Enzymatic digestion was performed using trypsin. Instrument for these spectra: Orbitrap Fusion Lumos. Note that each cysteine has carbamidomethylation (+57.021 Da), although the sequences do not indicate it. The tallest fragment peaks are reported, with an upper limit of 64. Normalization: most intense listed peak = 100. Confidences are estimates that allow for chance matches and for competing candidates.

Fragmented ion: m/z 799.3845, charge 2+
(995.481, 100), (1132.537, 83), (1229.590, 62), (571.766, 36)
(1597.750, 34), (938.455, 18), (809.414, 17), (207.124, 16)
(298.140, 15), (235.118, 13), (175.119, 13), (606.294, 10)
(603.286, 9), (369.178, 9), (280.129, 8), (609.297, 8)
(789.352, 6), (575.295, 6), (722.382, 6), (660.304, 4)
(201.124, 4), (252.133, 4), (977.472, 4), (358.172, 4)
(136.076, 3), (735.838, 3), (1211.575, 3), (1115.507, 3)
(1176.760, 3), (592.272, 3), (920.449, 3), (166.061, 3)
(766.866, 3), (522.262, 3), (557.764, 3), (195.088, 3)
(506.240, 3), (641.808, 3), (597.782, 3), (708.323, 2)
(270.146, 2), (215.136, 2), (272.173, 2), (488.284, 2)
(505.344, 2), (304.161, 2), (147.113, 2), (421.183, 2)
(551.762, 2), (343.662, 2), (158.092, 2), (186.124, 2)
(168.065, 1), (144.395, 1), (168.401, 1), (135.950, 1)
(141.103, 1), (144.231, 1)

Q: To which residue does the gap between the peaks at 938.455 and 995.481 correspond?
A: Spacing 57.026 -> glycine (G), residue mass 57.021.

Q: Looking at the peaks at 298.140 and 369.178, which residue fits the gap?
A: The gap equals 71.038 and corresponds to alanine (A), which has a residue mass of 71.037.

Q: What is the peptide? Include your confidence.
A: [Gln->pyro-Glu]-QSVAPHGESISFAER (high, 99%)

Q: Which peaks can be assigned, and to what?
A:
175.119 y1
304.161 y2
522.262 y4
609.297 y5
722.382 y6
809.414 y7
938.455 y8
995.481 y9
1132.537 y10
1229.590 y11
298.140 b3
369.178 b4
603.286 b6
660.304 b7
789.352 b8
158.092 y1-17
358.172 y3-17
592.272 y5-17
920.449 y8-18
977.472 y9-18
1115.507 y10-17
557.764 y10-18^2
1211.575 y11-18
606.294 y11-18^2
641.808 y12-18^2
280.129 b3-18
270.146 a3
575.295 a6
1597.750 precursor
195.088 internal-HG
201.124 internal-SI
207.124 internal-PH-28
235.118 internal-PH
421.183 internal-PHGE

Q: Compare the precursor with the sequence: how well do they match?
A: Compared with the calculated m/z (799.3839), the error amounts to +0.8 ppm.

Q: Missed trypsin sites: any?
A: No missed cleavages.

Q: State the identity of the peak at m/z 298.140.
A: At m/z 298.140 the ion is b3, which denotes the first 3 residues (QSV), charge 1+.